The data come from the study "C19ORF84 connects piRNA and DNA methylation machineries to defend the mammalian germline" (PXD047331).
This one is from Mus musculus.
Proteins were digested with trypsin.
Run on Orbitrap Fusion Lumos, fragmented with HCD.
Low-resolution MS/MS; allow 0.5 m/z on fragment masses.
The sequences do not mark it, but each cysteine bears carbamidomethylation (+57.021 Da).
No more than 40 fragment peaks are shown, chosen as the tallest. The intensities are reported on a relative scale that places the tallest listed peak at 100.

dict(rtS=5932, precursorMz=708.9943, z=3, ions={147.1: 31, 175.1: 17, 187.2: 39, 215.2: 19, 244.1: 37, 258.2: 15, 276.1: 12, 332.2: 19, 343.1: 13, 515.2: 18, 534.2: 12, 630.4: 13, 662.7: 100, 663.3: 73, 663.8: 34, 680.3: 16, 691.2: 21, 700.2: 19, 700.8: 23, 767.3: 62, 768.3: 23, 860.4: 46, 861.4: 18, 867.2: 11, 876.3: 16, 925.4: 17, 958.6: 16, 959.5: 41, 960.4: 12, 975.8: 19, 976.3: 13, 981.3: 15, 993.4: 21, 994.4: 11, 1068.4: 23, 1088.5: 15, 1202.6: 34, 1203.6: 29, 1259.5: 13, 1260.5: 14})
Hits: {"SSTVSVHDPFSDVSDSAYPK": 0.99}
PTMs: none
Molecular formula: C92H137N23O35
Cleavages seen: 9 of 19
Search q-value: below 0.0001
Source protein: AT-rich interactive domain-containing protein 1B (Arid1b, E9Q4N7)
Position in protein: 1288-1307
Protein's organism: Mus musculus
Interpreted peaks: y6-NH3 = 663.3, y7 = 767.3, y2 = 244.1, y1 = 147.1, y10 = 1068.4, y7+i = 768.3, y18^2 = 975.8, y17^2 = 925.4, b2 = 175.1, y16^2 = 876.3, y9 = 981.3, b12 = 1259.5, b12^2 = 630.4, b3 = 276.1